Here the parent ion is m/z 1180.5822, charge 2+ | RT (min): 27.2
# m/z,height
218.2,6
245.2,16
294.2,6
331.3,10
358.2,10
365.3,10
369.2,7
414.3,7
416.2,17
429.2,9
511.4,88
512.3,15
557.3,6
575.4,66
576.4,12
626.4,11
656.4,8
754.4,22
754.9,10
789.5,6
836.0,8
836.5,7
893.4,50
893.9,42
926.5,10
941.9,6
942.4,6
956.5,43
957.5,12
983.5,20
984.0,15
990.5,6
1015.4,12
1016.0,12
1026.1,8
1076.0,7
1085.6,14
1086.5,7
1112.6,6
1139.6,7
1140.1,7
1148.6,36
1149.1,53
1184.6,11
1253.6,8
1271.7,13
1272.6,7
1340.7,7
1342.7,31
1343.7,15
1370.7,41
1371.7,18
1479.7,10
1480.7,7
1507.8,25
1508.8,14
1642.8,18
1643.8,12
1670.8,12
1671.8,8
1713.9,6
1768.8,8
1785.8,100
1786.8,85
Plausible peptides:
1. IETGVRQGDEVSVHYDPM(ox)IAK (very high)
Elemental formula: C101H162N28O35S
Intensity explained: 58%
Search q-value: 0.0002
Protein: Methylcrotonoyl-CoA carboxylase subunit alpha, mitochondrial (MCCC1, Q96RQ3)
Taxon: Homo sapiens
Neutral mass: 2359.150 Da
Fragment assignments: 218.2 (y2) | 331.3 (y3) | 575.4 (y5) | 990.5 (y8) | 656.4 (b6) | 956.5 (b9) | 1085.6 (b10) | 1184.6 (b11) | 1271.7 (b12) | 1370.7 (b13) | 1507.8 (b14) | 754.4 (b14^2+) | 1670.8 (b15) | 836.0 (b15^2+) | 1785.8 (b16) | 893.4 (b16^2+) | 941.9 (b17^2+) | 1015.4 (b18^2+) | 557.3 (y5-H2O) | 836.5 (y7-NH3) | 1253.6 (b12-H2O) | 1768.8 (b16-NH3) | 1342.7 (a13) | 1642.8 (a15) | 576.4 (y5 iso1) | 957.5 (b9 iso1) | 1086.5 (b10 iso1) | 1272.6 (b12 iso1) | 1371.7 (b13 iso1) | 1508.8 (b14 iso1) | 1671.8 (b15 iso1) | 1786.8 (b16 iso1)

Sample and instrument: Sampled organism(s): Homo sapiens. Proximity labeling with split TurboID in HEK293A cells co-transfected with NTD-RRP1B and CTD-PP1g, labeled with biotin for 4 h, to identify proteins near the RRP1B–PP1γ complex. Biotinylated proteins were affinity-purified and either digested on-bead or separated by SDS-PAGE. Sample conditions: strain: HEK293A; material: cells; genotype: co-transfected NTD-RRP1B and CTD-PP1g split TurboID; treatment: biotin labeling; time: 4 h biotin labeling; extract: streptavidin affinity purification, on-bead digestion. Digest: trypsin. MS/MS on LTQ Orbitrap, fragmentation by HCD. Expect fragment mass errors of up to 0.5 m/z.